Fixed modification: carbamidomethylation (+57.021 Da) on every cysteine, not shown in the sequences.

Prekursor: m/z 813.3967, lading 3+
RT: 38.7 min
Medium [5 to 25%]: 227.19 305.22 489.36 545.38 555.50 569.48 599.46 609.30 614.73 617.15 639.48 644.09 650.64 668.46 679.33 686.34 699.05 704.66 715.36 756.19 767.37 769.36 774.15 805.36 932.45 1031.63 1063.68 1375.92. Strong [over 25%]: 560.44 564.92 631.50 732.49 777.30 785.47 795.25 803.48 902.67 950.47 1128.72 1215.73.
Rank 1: SGIEDDSVFLCSPEVATAAAITGK
ID confidence: 99%
Also possible: none in contention
Modified residues: only the fixed ones | Molecular formula: C104H168N26O39S | Share of listed intensity explained: 62% | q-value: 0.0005 | Order not shown by the fragments: S1-F9, V15-A16, A20-I21, T22-K24
Matched peaks: y3 (305.22); y5 (489.36); y6 (560.44); y12^2+ (564.92); y13-18^2+ or b6-18 (599.46); y7 (631.50); b7-18 (686.34); b13^2+ (704.66); y8 (732.49); b8-18 (785.47); b8 or y9 (803.48); y10 (902.67); b9-18 (932.45); b9 (950.47); y11 (1031.63); b10 (1063.68); y12 (1128.72); y13 (1215.73); y14 (1375.92)

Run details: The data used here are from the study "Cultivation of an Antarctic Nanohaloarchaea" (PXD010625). Sample conditions: run type: fraction series; organism: Candidatus Nanohaloarchaeum antarcticus with Halorubrum lacusprofundi (enrichment co-culture); material: cells (whole cell protein extract); extract: SDS-PAGE gel slice, in-gel trypsin digest; fraction: gel slice 175-315 kDa. The peptides result from digestion with trypsin. Mass spectrometer: Orbitrap Fusion Lumos. Fragment tolerance: 0.5 m/z.